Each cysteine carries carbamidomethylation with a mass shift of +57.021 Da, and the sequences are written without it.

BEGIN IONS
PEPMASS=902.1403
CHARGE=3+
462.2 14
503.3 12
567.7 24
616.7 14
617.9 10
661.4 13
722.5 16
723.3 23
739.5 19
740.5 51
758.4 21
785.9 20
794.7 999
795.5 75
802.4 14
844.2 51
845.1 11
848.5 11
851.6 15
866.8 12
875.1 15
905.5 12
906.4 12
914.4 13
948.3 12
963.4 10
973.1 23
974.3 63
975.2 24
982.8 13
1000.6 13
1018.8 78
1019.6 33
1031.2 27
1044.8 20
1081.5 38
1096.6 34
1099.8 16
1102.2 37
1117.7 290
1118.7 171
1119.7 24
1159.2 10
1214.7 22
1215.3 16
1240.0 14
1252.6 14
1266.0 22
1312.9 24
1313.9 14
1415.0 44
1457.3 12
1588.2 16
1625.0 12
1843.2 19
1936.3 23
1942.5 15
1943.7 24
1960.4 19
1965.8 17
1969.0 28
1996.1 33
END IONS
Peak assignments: b_7-H2O (740.5), b_7 (758.4), y_14++ (794.7), y_15++ (844.2), y_17++ (974.3), b_9 (1018.8), b_9 isotope (1019.6), y_19++ (1081.5), b_10 (1117.7), b_10 isotope (1118.7), b_11 (1214.7), b_23++ (1266.0)
Peptide call: (+42.01)-LDDGTTLFLVPPSDFLTDVLQVTR - long shot
Measured neutral mass: 2703.399 Da

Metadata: The sample material stems from Arabidopsis thaliana. The proteins had been digested by trypsin. Acquisition instrument: LTQ Orbitrap Velos. Fragments were measured at unit resolution, so match them within 0.5 m/z.